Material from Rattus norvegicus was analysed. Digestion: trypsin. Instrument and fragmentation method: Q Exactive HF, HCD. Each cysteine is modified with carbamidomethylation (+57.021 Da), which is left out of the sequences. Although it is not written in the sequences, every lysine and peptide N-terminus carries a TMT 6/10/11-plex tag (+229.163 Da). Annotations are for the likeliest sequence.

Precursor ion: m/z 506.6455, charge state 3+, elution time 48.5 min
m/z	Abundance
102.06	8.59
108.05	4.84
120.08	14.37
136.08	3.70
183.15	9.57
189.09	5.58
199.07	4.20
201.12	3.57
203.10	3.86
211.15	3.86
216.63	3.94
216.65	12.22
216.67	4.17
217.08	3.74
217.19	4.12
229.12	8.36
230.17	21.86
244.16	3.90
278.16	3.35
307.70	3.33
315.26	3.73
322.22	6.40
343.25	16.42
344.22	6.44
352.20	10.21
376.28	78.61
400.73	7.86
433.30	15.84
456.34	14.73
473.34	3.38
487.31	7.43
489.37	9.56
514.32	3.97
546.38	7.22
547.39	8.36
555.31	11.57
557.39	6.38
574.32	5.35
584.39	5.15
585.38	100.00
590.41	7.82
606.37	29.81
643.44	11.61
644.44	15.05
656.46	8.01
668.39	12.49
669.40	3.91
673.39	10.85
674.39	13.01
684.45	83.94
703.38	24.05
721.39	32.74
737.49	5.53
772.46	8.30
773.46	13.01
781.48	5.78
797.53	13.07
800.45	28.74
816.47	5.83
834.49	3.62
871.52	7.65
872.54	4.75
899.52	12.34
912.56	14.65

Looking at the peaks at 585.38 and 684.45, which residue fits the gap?
The gap equals 99.07 and corresponds to valine (V), which has a residue mass of 99.07.

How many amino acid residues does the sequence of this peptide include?
It has 9 residues.

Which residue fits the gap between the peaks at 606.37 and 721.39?
gap=115.02; residue=aspartate (D); residue mass=115.03

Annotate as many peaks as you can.
b3 = 585.38 | b4 = 684.45 | y1 = 376.28 | y4 = 721.39 | y3 = 606.37 | y4-H2O = 703.38 | whole tag = 230.17 | b1 = 343.25 | b2 = 456.34 | b6 = 912.56 | b5 = 797.53 | y4-H2O^2 = 352.20 | immonium E = 102.06 | int(EV) = 229.12 | y2-H2O = 487.31 | y5-H2O = 816.47 | int(DT-CO) = 189.09 | int(DT-H2O) = 199.07 | y2-H2O^2 = 244.16 | int(DT) = 217.08 | a1 = 315.26 | int(EV-CO) = 201.12

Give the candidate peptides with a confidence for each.
LLEVLDTEK - 99%

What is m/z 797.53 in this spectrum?
m/z 797.53 = b5; the first 5 residues (LLEVL), charge 1+.

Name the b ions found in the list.
b1, b2, b3, b4, b5 and b6.